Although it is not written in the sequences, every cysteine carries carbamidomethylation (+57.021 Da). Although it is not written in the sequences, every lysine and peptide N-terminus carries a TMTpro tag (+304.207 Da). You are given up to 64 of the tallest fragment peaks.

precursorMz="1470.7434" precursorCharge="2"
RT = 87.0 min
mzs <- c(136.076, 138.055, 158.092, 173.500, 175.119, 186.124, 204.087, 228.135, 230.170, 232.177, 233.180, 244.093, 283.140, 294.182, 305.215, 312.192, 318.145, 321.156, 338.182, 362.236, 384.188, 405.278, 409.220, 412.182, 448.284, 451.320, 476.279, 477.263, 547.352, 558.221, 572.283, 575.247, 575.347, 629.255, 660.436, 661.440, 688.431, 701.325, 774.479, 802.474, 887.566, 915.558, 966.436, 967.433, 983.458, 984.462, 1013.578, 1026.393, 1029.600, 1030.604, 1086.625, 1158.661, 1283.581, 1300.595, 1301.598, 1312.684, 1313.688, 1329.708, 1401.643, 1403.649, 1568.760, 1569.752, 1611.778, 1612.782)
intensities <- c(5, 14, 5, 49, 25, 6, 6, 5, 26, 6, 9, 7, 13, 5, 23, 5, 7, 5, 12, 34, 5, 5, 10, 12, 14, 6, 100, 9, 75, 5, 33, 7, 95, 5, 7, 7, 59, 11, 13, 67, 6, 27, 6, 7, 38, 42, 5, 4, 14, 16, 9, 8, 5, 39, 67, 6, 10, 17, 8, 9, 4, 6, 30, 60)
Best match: GNVLNLNGAGDPLTPGYPANEYAYR (0.99)
Mods: only the fixed ones
Theoretical neutral mass: 2939.4738 Da
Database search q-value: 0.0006
Protein match: Glutamate carboxypeptidase 2 (Folh1, P70627)
Residues: 258-282
Protein's organism: Rattus norvegicus
Observed mass: 2939.472 Da
Order taken from the database: A9-D11, P12-L13, P15-Y17, P18-N20
Fragment matches: 175.119: y1 | 338.182: y2 | 409.220: y3 | 572.283: y4 | 701.325: y5 | 983.458: y8 | 1300.595: y11 | 1401.643: y12 | 1611.778: y14 | 362.236: b1 | 476.279: b2 | 575.347: b3 | 688.431: b4 | 802.474: b5 | 915.558: b6 | 1029.600: b7 | 1086.625: b8 | 1329.708: b11 | 158.092: y1-NH3 | 321.156: y2-NH3 | 966.436: y8-NH3 | 1312.684: b11-NH3 | 448.284: a2 | 547.352: a3 | 660.436: a4 | 774.479: a5 | 887.566: a6 | 228.135: LN internal | 244.093: NE internal | 283.140: PAN internal | 294.182: PLT-H2O internal | 312.192: PLT internal | 318.145: PGY internal | 412.182: PANE internal | 575.247: PANEY internal | 136.076: imm. Y | 305.215: intact tag | 967.433: y8-NH3+i | 984.462: y8+i | 1030.604: b7+i

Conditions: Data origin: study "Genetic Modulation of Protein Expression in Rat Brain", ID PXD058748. Sample organism: Rattus norvegicus. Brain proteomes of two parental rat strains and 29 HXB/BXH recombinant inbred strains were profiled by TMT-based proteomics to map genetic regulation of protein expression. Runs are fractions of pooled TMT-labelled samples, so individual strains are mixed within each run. Experimental condition: material: whole brain. Digested with trypsin. The spectra come from Orbitrap Fusion, and fragmentation was by HCD.